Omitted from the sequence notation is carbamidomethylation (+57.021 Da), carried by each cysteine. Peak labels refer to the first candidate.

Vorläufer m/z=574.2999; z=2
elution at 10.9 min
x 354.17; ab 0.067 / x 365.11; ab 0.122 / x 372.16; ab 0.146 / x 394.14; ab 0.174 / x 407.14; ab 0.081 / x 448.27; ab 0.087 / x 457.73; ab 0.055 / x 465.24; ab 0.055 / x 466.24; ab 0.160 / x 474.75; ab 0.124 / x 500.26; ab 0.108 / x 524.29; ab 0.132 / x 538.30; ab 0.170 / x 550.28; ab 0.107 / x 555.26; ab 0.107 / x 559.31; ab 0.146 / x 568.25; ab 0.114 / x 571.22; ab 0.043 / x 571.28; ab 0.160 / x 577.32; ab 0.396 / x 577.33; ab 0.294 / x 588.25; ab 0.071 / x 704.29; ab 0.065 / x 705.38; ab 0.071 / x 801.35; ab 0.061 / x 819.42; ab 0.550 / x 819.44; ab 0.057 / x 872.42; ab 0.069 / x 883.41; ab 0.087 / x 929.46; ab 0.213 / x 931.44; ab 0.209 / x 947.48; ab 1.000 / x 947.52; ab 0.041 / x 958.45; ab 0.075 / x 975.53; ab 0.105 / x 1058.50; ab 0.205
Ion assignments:
448.27  y4
577.32  y5 +E
705.38  y6 +Q
819.42  y7 +N
947.48  y8 +Q
571.28  b5
559.31  y5-H2O
929.46  y8-H2O
883.41  b8-NH3
Sequences that fit:
1) TVQNQESLTK, 0.99
Modified residues: none
Elemental formula: C47H82N14O19
Monoisotopic mass: 1146.5881 Da
Precursor mass error: -2.5 ppm
Matched intensity: 47%
Bonds covered: 5 of 9
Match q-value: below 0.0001
Residues the ladder does not order: T1-V2, S7-K10

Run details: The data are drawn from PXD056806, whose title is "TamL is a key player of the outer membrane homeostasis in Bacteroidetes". The sample comes from Flavobacterium johnsoniae. The sample: medium: CYE medium. The enzyme used for digestion was trypsin. Source instrument: timsTOF Pro.